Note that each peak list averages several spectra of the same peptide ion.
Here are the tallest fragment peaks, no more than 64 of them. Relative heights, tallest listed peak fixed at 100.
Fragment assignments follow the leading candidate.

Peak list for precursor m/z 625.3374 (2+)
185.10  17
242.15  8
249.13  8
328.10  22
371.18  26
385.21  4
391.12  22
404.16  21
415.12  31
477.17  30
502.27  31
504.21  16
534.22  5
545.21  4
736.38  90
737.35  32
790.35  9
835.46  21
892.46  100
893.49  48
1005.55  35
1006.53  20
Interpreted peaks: 242.15 [y2-H2O]; 371.18 [y3-H2O]; 415.12 [b4]; 502.27 [y4]; 736.38 [y6]; 737.35 [y6 isotope]; 835.46 [y7]; 892.46 [y8]; 893.49 [y8 isotope]; 1005.55 [y9]; 1006.53 [y9 isotope]
Candidate peptides:
#1 DELGVYALEIK	99%
Calculated mass: 1248.6602 Da; Bond coverage: 5 of 10; Residues whose order the peaks leave open: D1-E2, Y6-A7, L8-K11

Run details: Taxon: Zea mays. Ion dissociation was performed by HCD. Low-resolution MS/MS; allow 0.5 m/z on fragment masses.